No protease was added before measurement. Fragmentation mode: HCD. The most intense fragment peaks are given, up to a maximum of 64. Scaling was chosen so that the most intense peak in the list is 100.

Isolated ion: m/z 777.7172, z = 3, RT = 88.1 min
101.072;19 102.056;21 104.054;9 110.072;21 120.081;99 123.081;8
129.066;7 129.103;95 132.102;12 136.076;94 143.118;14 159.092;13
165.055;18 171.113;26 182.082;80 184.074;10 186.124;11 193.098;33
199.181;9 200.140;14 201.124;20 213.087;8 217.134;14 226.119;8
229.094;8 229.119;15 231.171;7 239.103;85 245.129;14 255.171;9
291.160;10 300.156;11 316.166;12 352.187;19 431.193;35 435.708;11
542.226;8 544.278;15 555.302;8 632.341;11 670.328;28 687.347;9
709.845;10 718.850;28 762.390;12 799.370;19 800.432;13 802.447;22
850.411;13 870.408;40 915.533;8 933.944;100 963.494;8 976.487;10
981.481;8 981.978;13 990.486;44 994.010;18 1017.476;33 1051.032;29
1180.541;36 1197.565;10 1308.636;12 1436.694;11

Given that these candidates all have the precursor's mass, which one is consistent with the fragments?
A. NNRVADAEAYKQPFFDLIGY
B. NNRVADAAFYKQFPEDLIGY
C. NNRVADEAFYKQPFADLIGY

Answer: C (NNRVADEAFYKQPFADLIGY). Matched b and y fragment ions: 11 for A, 9 for B and 16 for C.

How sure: 0.90
Ions assigned: y1 (182.082), y2 (239.103), y3 (352.187), b2 (229.094), b5 (555.302), b6 (670.328), b7 (799.370), b8 (870.408), b8++ (435.708), b9 (1017.476), b10 (1180.541), b11 (1308.636), b12 (1436.694), b12++ (718.850), b16++ (933.944), b17++ (990.486), b12-H2O++ (709.845), b17-H2O++ (981.481), b17-NH3++ (981.978), internal-VA-CO (143.118), internal-VA (171.113), internal-DL-CO (201.124), internal-PF-CO (217.134), internal-QP (226.119), internal-DL (229.119), internal-PF (245.129), internal-ADL (300.156), internal-PFA (316.166), internal-PFAD (431.193), internal-PFADL (544.278), Q immonium (101.072), E immonium (102.056), F immonium (120.081), Y immonium (136.076)